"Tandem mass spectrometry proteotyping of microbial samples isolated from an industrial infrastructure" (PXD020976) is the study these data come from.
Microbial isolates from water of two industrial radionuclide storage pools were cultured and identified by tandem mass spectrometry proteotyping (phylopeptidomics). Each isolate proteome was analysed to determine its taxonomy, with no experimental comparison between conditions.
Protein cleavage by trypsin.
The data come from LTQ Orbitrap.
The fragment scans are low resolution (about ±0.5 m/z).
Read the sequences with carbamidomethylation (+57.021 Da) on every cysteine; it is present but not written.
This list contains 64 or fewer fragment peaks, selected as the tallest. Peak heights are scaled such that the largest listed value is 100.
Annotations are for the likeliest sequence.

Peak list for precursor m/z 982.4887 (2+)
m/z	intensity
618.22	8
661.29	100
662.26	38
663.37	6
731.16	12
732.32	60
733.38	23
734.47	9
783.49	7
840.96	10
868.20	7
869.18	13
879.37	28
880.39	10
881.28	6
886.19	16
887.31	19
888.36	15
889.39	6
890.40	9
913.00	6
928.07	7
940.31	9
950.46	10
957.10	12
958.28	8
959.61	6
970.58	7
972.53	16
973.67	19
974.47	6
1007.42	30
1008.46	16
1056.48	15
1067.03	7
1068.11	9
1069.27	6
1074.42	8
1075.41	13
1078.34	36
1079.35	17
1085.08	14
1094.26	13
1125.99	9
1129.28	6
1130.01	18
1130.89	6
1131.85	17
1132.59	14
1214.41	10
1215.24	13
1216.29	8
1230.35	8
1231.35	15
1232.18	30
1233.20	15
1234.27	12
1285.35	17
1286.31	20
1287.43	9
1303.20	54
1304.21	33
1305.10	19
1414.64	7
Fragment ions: 661.29 (y(5)), 732.32 (y(6) +A), 879.37 (y(7) +F), 950.46 (y(8) +A), 1007.42 (y(9) +G), 1078.34 (y(10) +A), 783.49 (y(15) 2+), 840.96 (y(16) 2+ +D), 890.40 (y(17) 2+ +V), 886.19 (b(9)), 957.10 (b(10) +A), 1232.18 (b(13) +GAF), 868.20 (b(9)-H2O), 869.18 (b(9)-NH3), 940.31 (b(10)-NH3), 1214.41 (b(13)-H2O), 1285.35 (b(14)-H2O), 973.67 (prec-H2O 2+), 662.26 (y(5) isotope), 733.38 (y(6) isotope), 880.39 (y(7) isotope), 958.28 (b(10) isotope), 1008.46 (y(9) isotope), 1079.35 (y(10) isotope), 1233.20 (b(13) isotope)
First choice: IAVDCGNGVAGAFAPELFR (0.99)
Modified residues: only the fixed ones
Calculated monoisotopic mass: 1962.9622 Da
Precursor mass error: +0.3 ppm
Bonds covered: 9 of 18
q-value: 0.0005
Neutral mass: 1962.963 Da
Residues whose order the peaks leave open: I1-A2, C5-V9, P15-R19